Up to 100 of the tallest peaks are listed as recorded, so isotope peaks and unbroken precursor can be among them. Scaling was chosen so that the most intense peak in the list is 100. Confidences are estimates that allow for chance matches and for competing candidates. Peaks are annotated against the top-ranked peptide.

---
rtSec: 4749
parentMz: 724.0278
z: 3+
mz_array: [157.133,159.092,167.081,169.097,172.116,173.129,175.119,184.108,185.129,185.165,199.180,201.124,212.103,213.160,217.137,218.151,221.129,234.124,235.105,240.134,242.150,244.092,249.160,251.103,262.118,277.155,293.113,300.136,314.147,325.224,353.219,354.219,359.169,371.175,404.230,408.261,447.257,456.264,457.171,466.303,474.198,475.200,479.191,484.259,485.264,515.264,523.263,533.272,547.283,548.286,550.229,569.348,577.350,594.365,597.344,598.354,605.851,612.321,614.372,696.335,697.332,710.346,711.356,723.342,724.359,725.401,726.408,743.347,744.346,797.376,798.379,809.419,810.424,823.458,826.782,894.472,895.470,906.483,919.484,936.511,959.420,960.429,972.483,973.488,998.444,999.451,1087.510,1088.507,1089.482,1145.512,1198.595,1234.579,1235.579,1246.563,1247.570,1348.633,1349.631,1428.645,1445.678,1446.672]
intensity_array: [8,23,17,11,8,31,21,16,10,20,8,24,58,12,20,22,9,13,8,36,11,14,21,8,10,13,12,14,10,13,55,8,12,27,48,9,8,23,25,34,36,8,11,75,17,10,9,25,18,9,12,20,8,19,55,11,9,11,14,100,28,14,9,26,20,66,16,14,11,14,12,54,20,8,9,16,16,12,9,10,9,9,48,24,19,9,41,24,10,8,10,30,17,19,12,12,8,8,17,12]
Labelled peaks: 159.092 imm. W, 201.124 y2-NH3, 218.151 y2, 240.134 int PAA, 300.136 b3, 353.219 int PAAL, 354.219 int PAAL isotope, 359.169 int PNF, 371.175 b4, 404.230 y3, 456.264 a5, 466.303 int PAALI, 474.198 int PNFD, 475.200 int PNFD isotope, 479.191 int YEW, 484.259 b5, 485.264 b5 isotope, 515.264 y4-H2O, 533.272 y4, 550.229 int YEWA, 569.348 a6, 594.365 int PAALIQ, 597.344 b6, 696.335 y5, 697.332 y5 isotope, 809.419 y6, 810.424 y6 isotope, 972.483 y7, 973.488 y7 isotope, 1087.510 y8, 1088.507 y8 isotope, 1198.595 b11, 1234.579 y9, 1235.579 y9 isotope, 1348.633 y10, 1349.631 y10 isotope, 1428.645 y11-NH3, 1445.678 y11, 1446.672 y11 isotope
Best candidate: MPAALIQPNFDYIYEWAK (0.99)
Modified residues: none
Calculated mass: 2169.0605 Da
Precursor error: +0.5 ppm
Matched intensity: 55%
Bonds covered: 14 of 17
Order not shown by the fragments: M1-A3, A17-K18

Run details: Biological source: Maribacter sp. MAR_2009_72. Sample details: strain: MAR_2009_72 (DSM 29384); material: cells; medium: HaHa_100V with 0.3 g/L casamino acids; treatment: galactose; dose: 2 g/L; time: harvest at OD600 0.25. The peptides result from digestion with trypsin. The fragmentation method was HCD, and the measurements were made on Q Exactive HF.